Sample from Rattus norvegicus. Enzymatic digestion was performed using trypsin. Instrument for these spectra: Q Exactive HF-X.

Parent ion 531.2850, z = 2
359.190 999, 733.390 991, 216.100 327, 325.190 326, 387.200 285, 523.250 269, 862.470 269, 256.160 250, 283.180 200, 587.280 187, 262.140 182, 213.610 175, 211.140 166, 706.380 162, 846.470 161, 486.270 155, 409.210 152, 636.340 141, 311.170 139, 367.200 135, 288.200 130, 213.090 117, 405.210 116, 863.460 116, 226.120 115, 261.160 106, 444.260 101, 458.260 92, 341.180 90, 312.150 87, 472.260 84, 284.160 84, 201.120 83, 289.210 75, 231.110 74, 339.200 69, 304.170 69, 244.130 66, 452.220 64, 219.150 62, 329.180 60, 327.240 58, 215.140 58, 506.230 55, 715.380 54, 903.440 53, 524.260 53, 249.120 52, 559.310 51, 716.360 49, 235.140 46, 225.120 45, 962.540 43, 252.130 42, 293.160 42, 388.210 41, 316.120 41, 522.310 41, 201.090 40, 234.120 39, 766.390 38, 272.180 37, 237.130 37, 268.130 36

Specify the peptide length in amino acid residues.
9 residues in total.

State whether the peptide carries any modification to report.
None to report.

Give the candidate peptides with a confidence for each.
NTLPLNFDK
Certainty: confident

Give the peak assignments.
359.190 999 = unassigned, 733.390 991 = y_6, 216.100 327 = b_2, 325.190 326 = internal PLN, 387.200 285 = unassigned, 523.250 269 = y_4, 862.470 269 = unassigned, 256.160 250 = unassigned, 283.180 200 = unassigned, 587.280 187 = internal PLNFD, 262.140 182 = y_2, 213.610 175 = unassigned, 211.140 166 = unassigned, 706.380 162 = unassigned, 846.470 161 = y_7, 486.270 155 = unassigned, 409.210 152 = y_3, 636.340 141 = y_5, 311.170 139 = b_3-H2O, 367.200 135 = y_6²⁺, 288.200 130 = unassigned, 213.090 117 = unassigned, 405.210 116 = unassigned, 863.460 116 = unassigned, 226.120 115 = unassigned, 261.160 106 = unassigned, 444.260 101 = unassigned, 458.260 92 = unassigned, 341.180 90 = unassigned, 312.150 87 = b_3-NH3, 472.260 84 = internal PLNF, 284.160 84 = unassigned, 201.120 83 = unassigned, 289.210 75 = unassigned, 231.110 74 = unassigned, 339.200 69 = unassigned, 304.170 69 = unassigned, 244.130 66 = y_2-H2O, 452.220 64 = unassigned, 219.150 62 = unassigned, 329.180 60 = b_3, 327.240 58 = unassigned, 215.140 58 = unassigned, 506.230 55 = y_4-NH3, 715.380 54 = y_6-H2O, 903.440 53 = unassigned, 524.260 53 = unassigned, 249.120 52 = unassigned, 559.310 51 = unassigned, 716.360 49 = y_6-NH3, 235.140 46 = unassigned, 225.120 45 = unassigned, 962.540 43 = unassigned, 252.130 42 = unassigned, 293.160 42 = unassigned, 388.210 41 = unassigned, 316.120 41 = unassigned, 522.310 41 = unassigned, 201.090 40 = unassigned, 234.120 39 = unassigned, 766.390 38 = unassigned, 272.180 37 = unassigned, 237.130 37 = unassigned, 268.130 36 = unassigned

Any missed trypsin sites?
There are none.

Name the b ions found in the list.
b2 and b3.